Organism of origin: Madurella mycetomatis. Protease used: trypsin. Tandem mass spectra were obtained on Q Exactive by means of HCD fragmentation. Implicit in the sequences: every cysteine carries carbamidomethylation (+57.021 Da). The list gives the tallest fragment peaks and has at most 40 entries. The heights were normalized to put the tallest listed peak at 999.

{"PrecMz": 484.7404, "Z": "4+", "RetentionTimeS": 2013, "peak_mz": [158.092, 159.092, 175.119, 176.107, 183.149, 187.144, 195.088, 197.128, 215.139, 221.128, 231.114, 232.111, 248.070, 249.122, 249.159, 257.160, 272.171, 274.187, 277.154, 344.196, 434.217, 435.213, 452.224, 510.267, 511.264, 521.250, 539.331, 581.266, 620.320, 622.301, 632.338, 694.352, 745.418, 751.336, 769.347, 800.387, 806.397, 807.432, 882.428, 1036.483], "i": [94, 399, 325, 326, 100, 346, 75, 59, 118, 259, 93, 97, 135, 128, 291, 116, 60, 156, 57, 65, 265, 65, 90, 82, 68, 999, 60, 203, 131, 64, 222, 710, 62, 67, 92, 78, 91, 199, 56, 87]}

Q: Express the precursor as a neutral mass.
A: Take the m/z, subtract 1.00728, multiply what remains by 4, and you get 1934.932 Da.

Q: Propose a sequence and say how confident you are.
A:
1. FTITDKGHTEWVSCVR	0.99

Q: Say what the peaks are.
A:
- 158.09: y(1)-NH3
- 159.09: imm. W
- 175.12: y(1)
- 187.14: internal TI-CO
- 195.09: internal GH
- 197.13: internal TI-H2O
- 215.14: internal TI
- 221.13: a(2)
- 231.11: b(2)-H2O
- 248.07: internal SC
- 249.12: b(2)
- 257.16: y(2)-NH3
- 274.19: y(2)
- 344.20: b(3)-H2O
- 434.22: y(3)
- 521.25: y(4)
- 620.32: y(5)
- 806.40: y(6)
- 1036.48: y(8)

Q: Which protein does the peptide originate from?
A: Guanine nucleotide-binding protein subunit beta-like protein (MMYC01_202663, A0A175WCS6), residues 140 to 155.

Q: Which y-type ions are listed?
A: y1, y2, y3, y4, y5, y6 and y8.